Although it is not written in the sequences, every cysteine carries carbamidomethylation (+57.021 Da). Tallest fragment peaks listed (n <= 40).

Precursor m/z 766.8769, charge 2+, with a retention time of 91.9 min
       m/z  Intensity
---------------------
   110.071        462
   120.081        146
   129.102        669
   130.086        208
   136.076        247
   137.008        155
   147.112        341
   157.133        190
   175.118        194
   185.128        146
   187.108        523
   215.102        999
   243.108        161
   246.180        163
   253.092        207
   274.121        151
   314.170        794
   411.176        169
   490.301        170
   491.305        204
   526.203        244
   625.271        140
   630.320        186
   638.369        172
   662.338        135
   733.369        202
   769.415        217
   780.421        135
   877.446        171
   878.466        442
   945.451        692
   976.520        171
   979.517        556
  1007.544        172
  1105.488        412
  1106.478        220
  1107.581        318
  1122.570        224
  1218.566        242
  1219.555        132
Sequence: SWHDVQVSNAYVK [0.99]
PTMs: none
Molecular formula: C69H101N19O21
Theoretical neutral mass: 1531.7419 Da
Precursor error: -1.8 ppm
Intensity explained: 29%
Cleavages seen: 7 of 12
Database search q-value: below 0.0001
Peak assignments:
- 129.102: y1-H2O
- 110.071: immonium H
- 147.112: y1
- 136.076: immonium Y
- 526.203: b4
- 1122.570: y10
- 130.086: y1-NH3
- 630.320: y11++
- 1007.544: y9
- 411.176: b3
- 246.180: y2
- 625.271: b5
- 780.421: y7

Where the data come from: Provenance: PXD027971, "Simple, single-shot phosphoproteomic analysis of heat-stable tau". The study's record names Macaca mulatta and Rattus norvegicus. Recorded for this sample: material: dorsolateral prefrontal cortex; time: 25.3 years of age; age group: aged; extract: heat-stable fraction, total lysate (unenriched). The digestion used trypsin. Spectra were acquired on Q Exactive.